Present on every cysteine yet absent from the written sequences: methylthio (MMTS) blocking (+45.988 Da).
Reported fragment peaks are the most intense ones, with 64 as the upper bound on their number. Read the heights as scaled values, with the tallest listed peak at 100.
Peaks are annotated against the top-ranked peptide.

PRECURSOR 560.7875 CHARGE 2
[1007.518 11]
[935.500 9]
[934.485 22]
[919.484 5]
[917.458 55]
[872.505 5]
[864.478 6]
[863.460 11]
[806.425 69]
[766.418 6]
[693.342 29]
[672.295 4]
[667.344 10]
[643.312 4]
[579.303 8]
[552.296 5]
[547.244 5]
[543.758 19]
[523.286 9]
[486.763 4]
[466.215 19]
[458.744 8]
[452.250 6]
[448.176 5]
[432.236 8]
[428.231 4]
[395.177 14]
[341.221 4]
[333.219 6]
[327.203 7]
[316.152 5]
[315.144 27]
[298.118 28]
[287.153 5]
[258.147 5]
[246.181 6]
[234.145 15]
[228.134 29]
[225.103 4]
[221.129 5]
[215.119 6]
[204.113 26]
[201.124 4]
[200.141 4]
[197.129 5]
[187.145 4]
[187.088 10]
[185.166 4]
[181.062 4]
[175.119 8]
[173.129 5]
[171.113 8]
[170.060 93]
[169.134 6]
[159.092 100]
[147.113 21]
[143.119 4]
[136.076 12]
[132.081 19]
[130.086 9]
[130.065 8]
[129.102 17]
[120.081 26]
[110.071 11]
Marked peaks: 147.113 is y1, 246.181 is y2, 395.177 is y3, 466.215 is y4, 579.303 is y5, 693.342 is y6, 806.425 is y7, 934.485 is y8, 315.144 is b2, 428.231 is b3, 129.102 is y1-H2O, 130.086 is y1-NH3, 917.458 is y8-NH3, 298.118 is b2-NH3, 287.153 is a2, 200.141 is IN-CO internal, 228.134 is IN internal, 341.221 is INI internal, 159.092 is W immonium
Possible peptides: {"WQINIACVK": "99%"}
Theoretical neutral mass: 1119.5569 Da; Mass error: +3.2 ppm; Bonds covered: 8 of 8; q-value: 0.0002; Measured neutral mass: 1119.560 Da; Stretches of unproven order: none

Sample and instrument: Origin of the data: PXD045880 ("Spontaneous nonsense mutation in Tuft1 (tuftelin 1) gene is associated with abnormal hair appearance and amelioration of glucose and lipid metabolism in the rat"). Taxonomy: Rattus norvegicus. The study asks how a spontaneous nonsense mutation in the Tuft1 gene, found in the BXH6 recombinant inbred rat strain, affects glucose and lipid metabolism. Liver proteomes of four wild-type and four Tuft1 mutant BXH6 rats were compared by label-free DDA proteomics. Digestion was done with trypsin. Spectra were recorded on Orbitrap Exploris 480 using HCD fragmentation.